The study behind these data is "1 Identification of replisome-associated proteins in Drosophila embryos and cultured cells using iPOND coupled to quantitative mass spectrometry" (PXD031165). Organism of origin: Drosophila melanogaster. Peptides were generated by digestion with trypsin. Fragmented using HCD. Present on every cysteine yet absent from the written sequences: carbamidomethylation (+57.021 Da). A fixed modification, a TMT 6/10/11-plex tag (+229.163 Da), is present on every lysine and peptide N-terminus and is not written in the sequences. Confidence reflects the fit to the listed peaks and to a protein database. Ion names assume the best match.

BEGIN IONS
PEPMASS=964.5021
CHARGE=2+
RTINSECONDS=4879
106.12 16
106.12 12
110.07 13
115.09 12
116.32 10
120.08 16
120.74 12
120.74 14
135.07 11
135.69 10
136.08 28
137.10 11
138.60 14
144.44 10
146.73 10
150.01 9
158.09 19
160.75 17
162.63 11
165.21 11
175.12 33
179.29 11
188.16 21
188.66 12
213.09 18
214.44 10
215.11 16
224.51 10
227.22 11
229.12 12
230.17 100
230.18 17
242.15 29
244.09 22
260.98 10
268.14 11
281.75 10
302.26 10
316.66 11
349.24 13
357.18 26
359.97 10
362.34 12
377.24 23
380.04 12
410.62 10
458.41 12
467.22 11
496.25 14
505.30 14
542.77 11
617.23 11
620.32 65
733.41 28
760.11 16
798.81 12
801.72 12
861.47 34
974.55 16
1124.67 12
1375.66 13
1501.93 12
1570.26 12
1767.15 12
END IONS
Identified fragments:
* 175.12 = y1
* 496.25 = y4
* 377.24 = b1
* 505.30 = b2
* 620.32 = b3
* 733.41 = b4
* 861.47 = b5
* 974.55 = b6
* 158.09 = y1-NH3
* 215.11 = y2-NH3
* 349.24 = a1
* 357.18 = int. QDI
* 120.08 = imm F
* 136.08 = imm Y
* 230.17 = whole tag
Likeliest peptide: FQDIQIVETETYGR - 99%
Modifications: only the fixed ones
Molecular formula: C83[13C]4H135N20[15N]O28
Calculated monoisotopic mass: 1926.9890 Da
Share of listed intensity explained: 42%
Cleavages seen: 8 of 13
Source protein: RE01362p (SpdS, Q86P04)
Position in protein: 49-62
Order taken from the database: V7-E10, T11-G13